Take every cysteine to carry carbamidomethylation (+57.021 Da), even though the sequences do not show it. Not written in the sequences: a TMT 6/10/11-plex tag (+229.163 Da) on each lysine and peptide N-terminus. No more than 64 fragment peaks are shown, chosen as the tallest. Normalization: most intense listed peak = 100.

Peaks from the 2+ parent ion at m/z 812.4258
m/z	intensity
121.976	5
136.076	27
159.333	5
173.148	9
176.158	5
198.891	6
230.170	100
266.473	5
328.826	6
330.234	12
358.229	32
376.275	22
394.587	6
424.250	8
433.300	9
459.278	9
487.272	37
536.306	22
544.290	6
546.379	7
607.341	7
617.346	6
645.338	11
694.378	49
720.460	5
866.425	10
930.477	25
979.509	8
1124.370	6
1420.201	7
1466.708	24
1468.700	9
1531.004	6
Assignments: y1+ +K (376.28), y2+ +C (536.31), y3+ +A (607.34), y4+ +S (694.38), y6+ +GD (866.43), y7+ +L (979.51), b1+ +Q (358.23), b2+ +E (487.27), b3+ +G (544.29), b4+ +T (645.34), b7+ +LGD (930.48), a1+ (330.23), a2+ (459.28), a4+ (617.35), cleaved tag (230.17)
Proposed sequence: QEGTLGDSACK - confident, 99%
PTMs: only the fixed ones | Calculated monoisotopic mass: 1622.8340 Da | Share of listed intensity explained: 70% | Backbone bonds with an ion: 9 of 10 | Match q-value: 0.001 | From protein: Mitogen-activated protein kinase kinase kinase 4 (MAP3K4, Q9Y6R4) | Residues: 52-62

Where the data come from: Sample: Homo sapiens. Experimental condition: material: lysate mix of HEK293, K-562, HepG2 cells and placenta; method: kinobeads pull-down, TMT labelled. The protease used was trypsin.